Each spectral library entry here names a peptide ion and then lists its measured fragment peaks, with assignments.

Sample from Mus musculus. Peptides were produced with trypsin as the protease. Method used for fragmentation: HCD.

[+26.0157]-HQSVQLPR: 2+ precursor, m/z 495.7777
70.0657: I = 31 [imm. P],
72.0813: I = 23 [imm. V],
84.0450: I = 15 [imm. Q-NH3],
84.0813: I = 36,
86.0969: I = 100 [imm. L/I],
88.0397: I = 7,
101.0713: I = 20 [imm. Q],
102.0553: I = 11,
110.0714: I = 36 [imm. H],
112.0869: I = 7 [imm. R-NH3],
115.0867: I = 39,
120.0810: I = 32,
126.0915: I = 11,
127.0865: I = 8,
129.0658: I = 7,
129.1022: I = 59,
130.0865: I = 21,
136.0757: I = 23,
136.0869: I = 63 [a1],
141.1019: I = 8,
143.1178: I = 11,
147.1127: I = 45,
155.0814: I = 10,
158.0919: I = 10 [y1-NH3],
164.0817: I = 41 [b1],
169.0971: I = 10,
171.1129: I = 19,
173.0921: I = 9,
173.1282: I = 8,
175.1189: I = 36 [y1],
179.0365: I = 11,
181.1087: I = 7,
183.0552: I = 29,
183.1128: I = 7,
186.1230: I = 17,
187.1084: I = 9,
187.1440: I = 10,
200.1385: I = 19,
201.1235: I = 9,
211.0089: I = 45,
215.1395: I = 9,
216.6494: I = 19,
218.1490: I = 17,
228.1346: I = 6,
234.1455: I = 6,
244.1664: I = 8,
255.1448: I = 16 [y2-NH3],
272.1729: I = 15 [y2],
275.1140: I = 7 [b2-NH3],
283.1432: I = 18,
292.1397: I = 33 [b2],
296.0964: I = 10,
311.1376: I = 19,
336.6873: I = 6,
358.7028: I = 24,
478.2527: I = 12,
486.7616: I = 19,
487.2578: I = 23 [precursor-NH3²⁺],
547.3066: I = 14,
562.3463: I = 23,
612.3798: I = 7 [y5],
672.3671: I = 12,
699.4175: I = 31 [y6],
827.4711: I = 16 [y7]
Confidence in the match: 85%